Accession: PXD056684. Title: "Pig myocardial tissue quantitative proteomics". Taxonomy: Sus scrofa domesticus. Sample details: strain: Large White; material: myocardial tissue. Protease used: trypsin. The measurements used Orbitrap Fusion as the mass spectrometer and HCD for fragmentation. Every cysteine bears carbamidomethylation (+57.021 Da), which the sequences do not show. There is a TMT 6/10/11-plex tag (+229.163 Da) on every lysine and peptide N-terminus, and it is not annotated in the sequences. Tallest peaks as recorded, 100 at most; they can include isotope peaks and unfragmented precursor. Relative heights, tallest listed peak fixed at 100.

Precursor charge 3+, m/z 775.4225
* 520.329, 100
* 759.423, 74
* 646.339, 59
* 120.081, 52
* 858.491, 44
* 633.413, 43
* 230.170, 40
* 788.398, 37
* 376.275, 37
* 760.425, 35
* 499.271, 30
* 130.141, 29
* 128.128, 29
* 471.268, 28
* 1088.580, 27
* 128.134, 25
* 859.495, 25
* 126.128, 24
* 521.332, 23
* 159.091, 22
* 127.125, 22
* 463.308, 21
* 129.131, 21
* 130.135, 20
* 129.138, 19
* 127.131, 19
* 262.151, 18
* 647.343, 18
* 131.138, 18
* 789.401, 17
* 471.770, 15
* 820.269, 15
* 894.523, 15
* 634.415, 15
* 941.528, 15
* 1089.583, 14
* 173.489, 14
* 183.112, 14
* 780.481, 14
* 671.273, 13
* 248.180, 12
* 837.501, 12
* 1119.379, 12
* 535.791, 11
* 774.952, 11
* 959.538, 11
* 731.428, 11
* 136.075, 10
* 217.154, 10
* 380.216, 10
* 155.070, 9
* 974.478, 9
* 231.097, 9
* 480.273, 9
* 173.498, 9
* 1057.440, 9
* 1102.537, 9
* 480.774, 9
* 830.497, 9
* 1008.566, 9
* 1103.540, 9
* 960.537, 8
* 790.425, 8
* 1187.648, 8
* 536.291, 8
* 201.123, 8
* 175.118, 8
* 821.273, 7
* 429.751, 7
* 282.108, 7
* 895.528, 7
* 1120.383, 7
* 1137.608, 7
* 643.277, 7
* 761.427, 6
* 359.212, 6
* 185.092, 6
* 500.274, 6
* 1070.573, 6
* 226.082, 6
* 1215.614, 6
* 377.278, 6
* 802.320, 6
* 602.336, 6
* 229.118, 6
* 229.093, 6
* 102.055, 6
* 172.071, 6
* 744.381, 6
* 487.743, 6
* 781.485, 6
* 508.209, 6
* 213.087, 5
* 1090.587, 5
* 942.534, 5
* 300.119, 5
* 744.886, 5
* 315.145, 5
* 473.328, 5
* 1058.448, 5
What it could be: {"GPDFLVTEVENGGFLGSK": 0.99}
Modified residues: only the fixed ones
Chemical formula: C100[13C]8H168N22[15N]2O32
Monoisotopic mass: 2323.2466 Da
Precursor error: -0.4 ppm
Intensity explained: 71%
Backbone bonds with an ion: 15 of 17
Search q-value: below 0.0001
From protein: Pyruvate kinase (PKM, A0A0B8S031)
Residues: 189-206
Fragment matches: 376.275 = y1, 463.308 = y2, 520.329 = y3, 633.413 = y4, 780.481 = y5, 837.501 = y6, 894.523 = y7, 1008.566 = y8, 1137.608 = y9, 499.271 = b3, 646.339 = b4, 759.423 = b5, 858.491 = b6, 959.538 = b7, 1088.580 = b8, 1187.648 = b9, 941.528 = b7-H2O, 1070.573 = b8-H2O, 731.428 = a5, 830.497 = a6, 172.071 = internal-NG, 183.112 = internal-VT-H2O, 185.092 = internal-PD-CO, 201.123 = internal-VT, 213.087 = internal-PD, 229.093 = internal-NGG, 229.118 = internal-EV, 231.097 = internal-TE, 102.055 = immonium E, 120.081 = immonium F, 230.170 = whole tag, 126.128 = reporter ion, 127.125 = reporter ion, 127.131 = reporter ion, 128.128 = reporter ion, 128.134 = reporter ion, 129.131 = reporter ion, 129.138 = reporter ion, 130.135 = reporter ion, 130.141 = reporter ion, 131.138 = reporter ion, 377.278 = y1 iso1, 500.274 = b3 iso1, 521.332 = y3 iso1, 634.415 = y4 iso1, 647.343 = b4 iso1, 760.425 = b5 iso1, 761.427 = b5 iso2, 781.485 = y5 iso1, 859.495 = b6 iso1, 895.528 = y7 iso1, 942.534 = b7-H2O iso1, 960.537 = b7 iso1, 1089.583 = b8 iso1, 1090.587 = b8 iso2